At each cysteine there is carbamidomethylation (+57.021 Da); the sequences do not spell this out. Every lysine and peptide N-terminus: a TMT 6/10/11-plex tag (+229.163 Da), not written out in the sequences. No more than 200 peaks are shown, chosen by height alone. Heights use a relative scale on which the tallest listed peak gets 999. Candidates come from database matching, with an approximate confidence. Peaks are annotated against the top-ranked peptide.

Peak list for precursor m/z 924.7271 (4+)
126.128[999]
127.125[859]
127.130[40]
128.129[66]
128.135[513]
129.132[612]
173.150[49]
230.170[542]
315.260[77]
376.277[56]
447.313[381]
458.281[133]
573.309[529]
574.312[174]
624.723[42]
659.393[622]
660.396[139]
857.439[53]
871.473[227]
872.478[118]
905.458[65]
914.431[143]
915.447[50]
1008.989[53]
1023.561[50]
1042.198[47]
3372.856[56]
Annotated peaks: 376.277 is y(1) | 447.313 is y(2) | 659.393 is y(4) | 871.473 is y(6) | 458.281 is b(2) | 573.309 is b(3) | 914.431 is b(6) | 857.439 is b(11)^2 | 315.260 is a(1) | 230.170 is whole tag | 126.128 is tag reporter | 127.125 is tag reporter | 127.130 is tag reporter | 128.129 is tag reporter | 128.135 is tag reporter | 129.132 is tag reporter | 574.312 is b(3) 13C | 660.396 is y(4) 13C | 872.478 is y(6) 13C
Candidates, best first:
1. IDDPEDTKPEDWDKPENIPDPDAK, 90%
Explained intensity: 94%
Bond coverage: 8 of 23
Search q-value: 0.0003
Taxon: Danio rerio

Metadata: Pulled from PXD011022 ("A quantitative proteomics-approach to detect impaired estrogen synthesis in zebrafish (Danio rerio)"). Sample: Danio rerio. Zebrafish were exposed for 21 days to the aromatase inhibitor fadrozole at 0, 0.1, 1 and 10 µg/L in a fish short-term reproduction assay to link aromatase inhibition with reproductive effects. Liver and gonad proteomes of each sex were quantified by TMT-6plex, with the dose groups and replicates pooled into one multiplexed run per tissue. Conditions of this sample: material: liver; time: 21 days exposure. Protease: trypsin. Acquisition instrument: Q Exactive.